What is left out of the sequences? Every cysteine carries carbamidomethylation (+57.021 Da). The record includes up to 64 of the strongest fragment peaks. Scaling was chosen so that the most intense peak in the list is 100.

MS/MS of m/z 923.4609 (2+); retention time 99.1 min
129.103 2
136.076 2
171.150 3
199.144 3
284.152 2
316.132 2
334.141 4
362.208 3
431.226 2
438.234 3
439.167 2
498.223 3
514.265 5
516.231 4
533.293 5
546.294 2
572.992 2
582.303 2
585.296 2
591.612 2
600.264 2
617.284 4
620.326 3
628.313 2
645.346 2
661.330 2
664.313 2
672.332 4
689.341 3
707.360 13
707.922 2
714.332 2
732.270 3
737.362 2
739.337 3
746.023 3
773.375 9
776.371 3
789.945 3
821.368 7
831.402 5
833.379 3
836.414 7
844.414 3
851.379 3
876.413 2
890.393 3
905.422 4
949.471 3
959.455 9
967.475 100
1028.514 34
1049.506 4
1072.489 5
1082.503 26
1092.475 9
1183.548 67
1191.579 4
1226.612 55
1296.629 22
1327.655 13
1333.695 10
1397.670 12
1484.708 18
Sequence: VVYSTITDPYSSSLADK
Match confidence: 99%
Modifications: none
Chemical formula: C82H128N18O30
Share of listed intensity explained: 52%
Cleavages seen: 10 of 16
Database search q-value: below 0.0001
Neutral mass: 1844.907 Da
Labelled peaks:
y(1)-H2O 129.103
imm(Y) 136.076
a(2) 171.150
b(2) 199.144
b(3) 362.208
b(4)-H2O 431.226
y(5) 533.293
y(6) 620.326
y(7)-H2O 689.341
y(7) 707.360
y(9)-H2O 949.471
y(9) 967.475
y(10) 1082.503
y(11) 1183.548
y(12) 1296.629
y(13) 1397.670
y(14) 1484.708

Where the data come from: Species listed for the study: Homo sapiens and Toxoplasma gondii RH. Conditions of this sample: strain: RH AP2XII-1 mAID / AP2XI-2 mAID; material: infected human foreskin fibroblast cells; genotype: AP2XII-1 and AP2XI-2 conditional double knockdown (auxin-inducible degron); treatment: indole-3-acetic acid (AP2 depletion); time: 48 h; medium: DMEM with 10% fetal bovine serum. Proteolysis: trypsin. Source instrument: Q Exactive HF.